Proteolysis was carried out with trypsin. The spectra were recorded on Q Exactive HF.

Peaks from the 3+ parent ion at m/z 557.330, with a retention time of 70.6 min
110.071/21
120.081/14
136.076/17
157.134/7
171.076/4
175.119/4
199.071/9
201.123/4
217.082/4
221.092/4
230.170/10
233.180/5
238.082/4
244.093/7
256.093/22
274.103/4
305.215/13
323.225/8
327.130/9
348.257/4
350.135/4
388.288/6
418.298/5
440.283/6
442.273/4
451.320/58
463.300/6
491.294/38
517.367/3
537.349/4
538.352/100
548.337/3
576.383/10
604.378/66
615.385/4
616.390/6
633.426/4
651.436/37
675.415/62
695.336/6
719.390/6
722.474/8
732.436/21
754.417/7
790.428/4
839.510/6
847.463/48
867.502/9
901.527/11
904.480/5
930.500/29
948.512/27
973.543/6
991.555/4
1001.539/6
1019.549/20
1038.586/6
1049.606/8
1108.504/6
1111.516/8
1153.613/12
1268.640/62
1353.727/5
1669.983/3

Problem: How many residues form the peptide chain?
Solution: Number of residues: 10.

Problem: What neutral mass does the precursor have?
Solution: 1668.968 Da = 3 × (m/z − 1.00728).

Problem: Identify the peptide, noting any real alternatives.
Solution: (tmtpro)-WIAGDTALSK(tmtpro) - secure

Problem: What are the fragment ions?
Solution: y1 at 451.32, y2 at 538.35, y3 at 651.44, y4 at 722.47, b1 at 491.29, b2 at 604.38, b3 at 675.42, b4 at 732.44, b5 at 847.46, b6 at 948.51, b7 at 1019.55, y3-H2O at 633.43, b6-H2O at 930.50, b7-H2O at 1001.54, a1 at 463.30, a2 at 576.38, a7 at 991.56, prec at 1669.98, internal DT-H2O at 199.07, internal LS at 201.12, internal DT at 217.08, internal AGD at 244.09, internal GDT-H2O at 256.09, internal GDT at 274.10, whole tag at 305.22